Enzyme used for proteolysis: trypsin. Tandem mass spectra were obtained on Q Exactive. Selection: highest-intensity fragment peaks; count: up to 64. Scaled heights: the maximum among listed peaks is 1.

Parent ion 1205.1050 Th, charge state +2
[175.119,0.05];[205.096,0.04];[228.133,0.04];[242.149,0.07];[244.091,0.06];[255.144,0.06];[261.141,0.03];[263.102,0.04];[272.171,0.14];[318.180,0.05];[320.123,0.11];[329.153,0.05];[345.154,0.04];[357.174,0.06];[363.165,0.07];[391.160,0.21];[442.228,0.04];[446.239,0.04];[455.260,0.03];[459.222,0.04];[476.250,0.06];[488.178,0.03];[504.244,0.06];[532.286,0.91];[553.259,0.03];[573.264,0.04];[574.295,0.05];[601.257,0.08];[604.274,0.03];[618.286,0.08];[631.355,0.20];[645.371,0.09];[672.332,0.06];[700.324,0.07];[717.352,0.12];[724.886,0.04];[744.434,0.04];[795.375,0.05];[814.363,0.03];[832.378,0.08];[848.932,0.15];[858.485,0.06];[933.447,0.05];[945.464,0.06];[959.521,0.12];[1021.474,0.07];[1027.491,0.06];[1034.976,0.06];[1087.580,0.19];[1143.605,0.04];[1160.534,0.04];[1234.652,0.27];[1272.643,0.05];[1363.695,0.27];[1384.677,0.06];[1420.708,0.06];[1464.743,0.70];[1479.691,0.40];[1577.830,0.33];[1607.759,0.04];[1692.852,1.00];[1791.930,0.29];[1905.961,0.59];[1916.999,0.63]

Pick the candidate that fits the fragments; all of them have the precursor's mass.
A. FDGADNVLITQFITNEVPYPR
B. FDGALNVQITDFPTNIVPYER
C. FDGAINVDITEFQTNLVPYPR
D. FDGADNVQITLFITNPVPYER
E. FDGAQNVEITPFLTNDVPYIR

Option: C; peptide: FDGAINVDITEFQTNLVPYPR. b and y ions matched to peaks: 12 for A, 10 for B, 23 for C, 4 for D and 4 for E.

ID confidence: 0.99
Labelled peaks: 175.119 (y1), 228.133 (int(IN)), 242.149 (int(GAI)), 244.091 (int(DGA)), 255.144 (y2-NH3), 263.102 (b2), 272.171 (y2), 320.123 (b3), 357.174 (int(DGAI)), 363.165 (a4), 391.160 (b4), 442.228 (int(INVD)), 476.250 (a5), 504.244 (b5), 532.286 (y4), 601.257 (b6-NH3), 618.286 (b6), 631.355 (y5), 700.324 (b7-NH3), 717.352 (b7), 744.434 (y6), 814.363 (b8-H2O), 832.378 (b8), 858.485 (y7), 945.464 (b9), 959.521 (y8), 1087.580 (y9), 1234.652 (y10), 1363.695 (y11), 1464.743 (y12), 1577.830 (y13), 1692.852 (y14), 1791.930 (y15), 1905.961 (y16)